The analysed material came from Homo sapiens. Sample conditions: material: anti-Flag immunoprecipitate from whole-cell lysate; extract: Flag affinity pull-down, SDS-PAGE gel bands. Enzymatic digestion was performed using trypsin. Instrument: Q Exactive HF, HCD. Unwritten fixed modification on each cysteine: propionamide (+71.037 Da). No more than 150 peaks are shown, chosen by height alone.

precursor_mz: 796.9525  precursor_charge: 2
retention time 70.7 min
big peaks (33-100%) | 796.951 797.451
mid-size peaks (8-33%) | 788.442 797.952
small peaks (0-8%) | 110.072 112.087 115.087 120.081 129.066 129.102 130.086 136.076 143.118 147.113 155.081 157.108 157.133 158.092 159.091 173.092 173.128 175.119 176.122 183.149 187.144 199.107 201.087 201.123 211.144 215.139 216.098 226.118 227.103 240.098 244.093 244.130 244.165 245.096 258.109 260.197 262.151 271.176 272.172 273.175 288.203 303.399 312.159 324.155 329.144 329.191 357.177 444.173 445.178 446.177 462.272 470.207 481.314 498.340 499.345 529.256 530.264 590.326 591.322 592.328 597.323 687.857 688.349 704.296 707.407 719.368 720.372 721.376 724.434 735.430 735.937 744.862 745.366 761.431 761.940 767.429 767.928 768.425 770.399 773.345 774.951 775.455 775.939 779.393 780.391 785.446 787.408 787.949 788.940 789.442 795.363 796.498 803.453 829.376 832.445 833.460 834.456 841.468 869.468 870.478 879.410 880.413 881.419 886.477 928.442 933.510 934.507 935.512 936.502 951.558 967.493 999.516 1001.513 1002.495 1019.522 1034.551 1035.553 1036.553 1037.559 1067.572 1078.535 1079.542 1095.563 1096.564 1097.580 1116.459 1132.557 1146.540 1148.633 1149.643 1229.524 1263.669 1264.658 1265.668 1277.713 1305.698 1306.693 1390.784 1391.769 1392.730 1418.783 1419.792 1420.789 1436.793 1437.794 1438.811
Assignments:
mz,ion
175.119,y1
288.203,y2
498.340,y4
724.434,y6
951.558,y8
1436.793,y12
529.256,b4
770.399,b6
869.468,b7
1095.563,b9
1305.698,b11
1418.783,b12
157.108,y1-H2O
158.092,y1-NH3
271.176,y2-NH3
481.314,y4-NH3
707.407,y6-NH3
1078.535,b9-NH3
841.468,a7
1067.572,a9
1390.784,a12
787.949,prec-H2O++
788.442,prec-NH3++
796.951,prec++
324.155,int. PEP
112.087,Imm-R-NH3
176.122,y1 M+1
499.345,y4 M+1
788.940,prec-NH3++ M+1
789.442,prec-NH3++ M+2
797.451,prec++ M+1
797.952,prec++ M+2
870.478,b7 M+1
1079.542,b9-NH3 M+1
1096.564,b9 M+1
1306.693,b11 M+1
1419.792,b12 M+1
1420.789,b12 M+2
1437.794,y12 M+1
Peptide call: RPCTIQVPEPILR [0.99]
PTMs: only the fixed ones
Formula: C70H121N21O19S
Calculated mass: 1591.8868 Da
Backbone bonds with an ion: 8 of 12
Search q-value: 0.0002